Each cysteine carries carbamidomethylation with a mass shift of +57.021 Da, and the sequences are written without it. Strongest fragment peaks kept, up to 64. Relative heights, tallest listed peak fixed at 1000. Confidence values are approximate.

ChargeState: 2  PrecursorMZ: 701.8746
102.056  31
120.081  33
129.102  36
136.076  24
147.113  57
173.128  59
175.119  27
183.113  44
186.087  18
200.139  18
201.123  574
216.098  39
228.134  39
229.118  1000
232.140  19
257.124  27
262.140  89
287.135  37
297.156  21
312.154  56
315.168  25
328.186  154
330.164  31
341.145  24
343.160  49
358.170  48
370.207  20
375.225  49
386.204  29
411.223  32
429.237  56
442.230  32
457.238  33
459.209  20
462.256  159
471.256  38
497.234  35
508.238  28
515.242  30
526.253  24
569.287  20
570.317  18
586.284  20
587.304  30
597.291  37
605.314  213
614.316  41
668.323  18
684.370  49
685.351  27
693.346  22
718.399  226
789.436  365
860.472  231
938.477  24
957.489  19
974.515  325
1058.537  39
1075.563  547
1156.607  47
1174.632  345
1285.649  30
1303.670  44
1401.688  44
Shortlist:
#1 VEVTNAAIE(+14.02)SLDK, 0.90
Modifications: methylation on E9; Precursor error: -0.3 ppm
Matched peaks: 102.06 -> imm E, 129.10 -> y1-H2O, 147.11 -> y1, 186.09 -> int NA, 201.12 -> a2, 216.10 -> int TN, 229.12 -> b2, 257.12 -> int NAA, 262.14 -> y2, 287.14 -> int TNA, 297.16 -> int VTN-H2O, 312.15 -> int EVT-H2O, 315.17 -> int VTN, 328.19 -> b3, 330.16 -> int EVT, 358.17 -> int TNAA, 370.21 -> int NAAI, 375.23 -> y3, 386.20 -> int VTNA, 411.22 -> b4-H2O, 429.24 -> b4, 459.21 -> int E(+14.02)SLD, 462.26 -> y4, 526.25 -> b5-NH3, 587.30 -> y5-H2O, 597.29 -> b6-NH3, 605.31 -> y5, 614.32 -> b6, 668.32 -> b7-NH3, 685.35 -> b7, 718.40 -> y6, 789.44 -> y7, 860.47 -> y8, 957.49 -> y9-NH3, 974.52 -> y9, 1058.54 -> y10-NH3, 1075.56 -> y10, 1174.63 -> y11, 1303.67 -> y12

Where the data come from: Taxon: Arabidopsis thaliana. Digestion: trypsin. Note that the instrument was Q Exactive HF. Fragment m/z values are singly charged equivalents where a charge could be assigned, and as recorded otherwise.